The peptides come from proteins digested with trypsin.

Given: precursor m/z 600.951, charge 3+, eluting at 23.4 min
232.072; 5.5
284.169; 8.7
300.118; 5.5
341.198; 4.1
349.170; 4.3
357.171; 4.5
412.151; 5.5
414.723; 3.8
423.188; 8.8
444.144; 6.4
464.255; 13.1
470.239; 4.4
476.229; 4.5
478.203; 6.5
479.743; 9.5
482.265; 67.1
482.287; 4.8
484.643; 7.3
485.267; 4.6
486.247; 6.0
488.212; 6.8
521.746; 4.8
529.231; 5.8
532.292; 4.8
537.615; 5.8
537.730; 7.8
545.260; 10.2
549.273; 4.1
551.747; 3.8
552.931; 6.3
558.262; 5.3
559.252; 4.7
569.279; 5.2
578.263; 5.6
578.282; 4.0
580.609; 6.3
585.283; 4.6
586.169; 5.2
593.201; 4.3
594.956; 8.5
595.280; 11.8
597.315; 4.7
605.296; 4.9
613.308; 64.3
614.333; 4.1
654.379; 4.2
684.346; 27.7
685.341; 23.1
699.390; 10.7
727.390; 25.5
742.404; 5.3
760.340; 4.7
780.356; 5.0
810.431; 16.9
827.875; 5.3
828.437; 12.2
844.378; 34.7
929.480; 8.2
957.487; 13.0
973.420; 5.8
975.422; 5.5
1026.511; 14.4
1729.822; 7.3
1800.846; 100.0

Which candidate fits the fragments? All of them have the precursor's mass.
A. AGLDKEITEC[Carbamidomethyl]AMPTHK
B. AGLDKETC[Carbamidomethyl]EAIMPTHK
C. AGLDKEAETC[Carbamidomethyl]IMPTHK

A, that is, AGLDKEITEC[Carbamidomethyl]AMPTHK. Number of matched b and y ions: 17 for A, 8 for B and 9 for C.

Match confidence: 0.99
Fragment ions: 232.072 is int C[Carbamidomethyl]A, 284.169 is y2, 357.171 is b4, 414.723 is b8 2+, 464.255 is y4-H2O, 470.239 is b9-H2O 2+, 478.203 is y8-H2O 2+, 482.265 is y4, 485.267 is b5, 529.231 is y9-NH3 2+, 537.730 is y9 2+, 559.252 is b10 2+, 585.283 is y10-H2O 2+, 594.956 is prec-H2O 3+, 595.280 is prec-NH3 3+, 613.308 is y5, 684.346 is y6, 727.390 is b7, 780.356 is y13 2+, 810.431 is b8-H2O, 827.875 is b15 2+, 828.437 is b8, 844.378 is y7, 929.480 is a9, 957.487 is b9, 973.420 is y8, 1729.822 is y15, 1800.846 is prec